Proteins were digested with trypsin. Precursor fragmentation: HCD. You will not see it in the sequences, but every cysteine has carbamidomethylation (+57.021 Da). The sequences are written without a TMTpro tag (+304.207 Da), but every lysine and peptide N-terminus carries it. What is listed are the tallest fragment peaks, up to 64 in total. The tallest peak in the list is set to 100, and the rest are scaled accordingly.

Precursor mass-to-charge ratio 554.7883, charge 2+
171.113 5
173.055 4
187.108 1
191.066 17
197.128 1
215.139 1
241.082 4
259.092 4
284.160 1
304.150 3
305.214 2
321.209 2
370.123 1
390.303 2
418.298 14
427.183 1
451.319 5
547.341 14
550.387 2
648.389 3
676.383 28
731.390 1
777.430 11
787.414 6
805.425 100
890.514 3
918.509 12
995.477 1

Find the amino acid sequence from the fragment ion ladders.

The neutral mass calculated from the precursor m/z 554.7883 and charge 2+ is 1107.562 Da.

For the b series, read from the N-terminus and start from a proton (1.007):
b1 418.298: +417.291 = L/I with the terminal +304.21
b2 547.341: +129.043 = E
b3 676.383: +129.042 = E
b4 805.425: +129.042 = E
b5 918.509: +113.084 = L/I
From the final b ion to the whole peptide (MH+ minus water): 172.05 = a mass that would fit D + G

These singly charged ions give only part of the sequence: LEEEL[172.05]. I and L are not distinguished.

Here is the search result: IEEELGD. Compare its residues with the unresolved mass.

- GD: calculated 172.048, observed 172.05
Its calculated mass is 1107.562 Da, and the precursor gives 1107.562.

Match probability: 0.95
Labelled peaks: 171.113 -> int LG; 173.055 -> y2-H2O; 191.066 -> y2; 241.082 -> int EE-H2O; 259.092 -> int EE; 304.150 -> y3; 305.214 -> whole tag; 390.303 -> a1; 418.298 -> b1; 547.341 -> b2; 648.389 -> a3; 676.383 -> b3; 777.430 -> a4; 787.414 -> b4-H2O; 805.425 -> b4; 890.514 -> a5; 918.509 -> b5